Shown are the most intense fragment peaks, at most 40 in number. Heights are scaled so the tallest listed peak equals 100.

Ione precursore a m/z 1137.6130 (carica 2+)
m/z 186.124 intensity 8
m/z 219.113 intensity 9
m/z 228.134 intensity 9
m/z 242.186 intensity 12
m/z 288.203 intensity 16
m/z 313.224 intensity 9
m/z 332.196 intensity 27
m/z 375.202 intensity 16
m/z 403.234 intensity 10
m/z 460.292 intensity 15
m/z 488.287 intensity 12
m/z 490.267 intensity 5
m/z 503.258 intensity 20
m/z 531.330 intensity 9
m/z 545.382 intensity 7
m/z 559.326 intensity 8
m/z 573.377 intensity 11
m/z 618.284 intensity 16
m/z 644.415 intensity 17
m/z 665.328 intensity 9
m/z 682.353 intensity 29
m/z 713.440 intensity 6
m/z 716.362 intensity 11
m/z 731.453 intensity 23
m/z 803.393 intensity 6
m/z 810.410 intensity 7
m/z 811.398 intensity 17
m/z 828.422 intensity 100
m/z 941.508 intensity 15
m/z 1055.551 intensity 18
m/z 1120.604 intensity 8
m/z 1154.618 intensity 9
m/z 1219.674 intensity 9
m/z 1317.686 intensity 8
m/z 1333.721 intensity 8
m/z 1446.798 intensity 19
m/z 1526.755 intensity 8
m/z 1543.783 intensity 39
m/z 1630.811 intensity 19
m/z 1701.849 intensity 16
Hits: {"LKAFLASPEYVNLPIN[Deamidated]GNGKQ": "probable, 90%", "LKAFLASPEYVNLPINGN[Deamidated]GKQ": "outside chance, 5%"}
Mods: deamidation on N16
Elemental formula: C104H164N26O31
Calculated mass: 2273.2056 Da
Share of listed intensity explained: 82%
Protein match: Glutathione S-transferase P (GSTP1, P09211)
Protein's organism: Homo sapiens
Measured neutral mass: 2273.211 Da
Order taken from the database: L1-K2, P8-E9, P14-I15, G17-N18, G19-Q21
Peak assignments for the first candidate: 186.124 [GK internal]; 219.113 [AF internal]; 228.134 [NL internal]; 242.186 [b2]; 313.224 [b3]; 332.196 [y3]; 403.234 [AFLA internal]; 460.292 [b4]; 490.267 [YVNL internal]; 503.258 [y5]; 545.382 [a5]; 573.377 [b5]; 618.284 [y6]; 644.415 [b6]; 713.440 [b7-H2O]; 716.362 [PEYVNL internal]; 731.453 [b7]; 811.398 [y8-NH3]; 828.422 [y8]; 941.508 [y9]; 1055.551 [y10]; 1120.604 [b10]; 1154.618 [y11]; 1219.674 [b11]; 1317.686 [y12]; 1333.721 [b12]; 1446.798 [b13]; 1526.755 [y14-NH3]; 1543.783 [y14]; 1630.811 [y15]; 1701.849 [y16]

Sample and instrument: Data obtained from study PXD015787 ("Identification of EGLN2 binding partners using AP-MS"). The sample originates from Homo sapiens. Conditions of this sample: material: cell lysate GST pull-down; extract: GST affinity purification, tryptic peptides. Protein cleavage by trypsin. Run on Q Exactive, fragmented with HCD.